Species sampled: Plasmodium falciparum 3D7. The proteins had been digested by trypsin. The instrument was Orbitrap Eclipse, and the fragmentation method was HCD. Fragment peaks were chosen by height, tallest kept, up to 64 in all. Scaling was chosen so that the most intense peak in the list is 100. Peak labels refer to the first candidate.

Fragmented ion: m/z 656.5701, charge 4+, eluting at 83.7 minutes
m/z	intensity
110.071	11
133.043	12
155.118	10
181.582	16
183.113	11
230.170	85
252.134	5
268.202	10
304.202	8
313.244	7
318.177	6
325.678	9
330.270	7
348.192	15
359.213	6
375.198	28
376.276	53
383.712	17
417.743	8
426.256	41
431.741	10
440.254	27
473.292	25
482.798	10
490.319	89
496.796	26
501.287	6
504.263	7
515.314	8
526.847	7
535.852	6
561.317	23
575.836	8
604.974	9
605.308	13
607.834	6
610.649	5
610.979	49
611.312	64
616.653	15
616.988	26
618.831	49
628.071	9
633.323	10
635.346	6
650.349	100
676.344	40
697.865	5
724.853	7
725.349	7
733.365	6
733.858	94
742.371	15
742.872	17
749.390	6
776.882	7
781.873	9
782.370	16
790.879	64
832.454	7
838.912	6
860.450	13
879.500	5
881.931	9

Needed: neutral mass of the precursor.
2622.251 Da, which is the difference m/z − 1.00728 multiplied by 4.

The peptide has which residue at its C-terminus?
Lysine, written K.

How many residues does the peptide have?
It contains 17 residues.

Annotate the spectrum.
110.071 is immonium H | 133.043 is immonium C(cam) | 230.170 is intact tag | 318.177 is b3-NH3++ | 325.678 is y3++ | 359.213 is b1 | 375.198 is b4-NH3++ | 376.276 is y1 | 383.712 is b4++ | 431.741 is b5-NH3++ | 440.254 is b5++ | 473.292 is y2-NH3 | 490.319 is y2 | 496.796 is b6++ | 515.314 is b2 | 561.317 is b7++ | 618.831 is b8++ | 633.323 is y3-NH3 | 635.346 is b3-NH3 | 650.349 is y3 | 676.344 is b9++ | 724.853 is b10-H2O++ | 725.349 is b10-NH3++ | 733.858 is b10++ | 749.390 is b4-NH3 | 781.873 is b11-H2O++ | 782.370 is b11-NH3++ | 790.879 is b11++ | 832.454 is y5-H3PO4 | 838.912 is b12-NH3++ | 879.500 is b5 | 881.931 is b13-H3PO4++

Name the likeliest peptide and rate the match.
[TMT6plex]-ERHNIIEDDDNIS[Phospho]LC[Carbamidomethyl]NK[TMT6plex]
Confidence: 99%

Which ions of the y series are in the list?
y1, y2 and y3.

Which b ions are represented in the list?
b1, b2, b4, b5, b6, b7, b8, b9, b10 and b11.

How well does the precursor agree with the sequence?
Theoretical m/z = 656.5701, thus error = -0.1 ppm.

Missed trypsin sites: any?
Yes: after R2 (1 in all).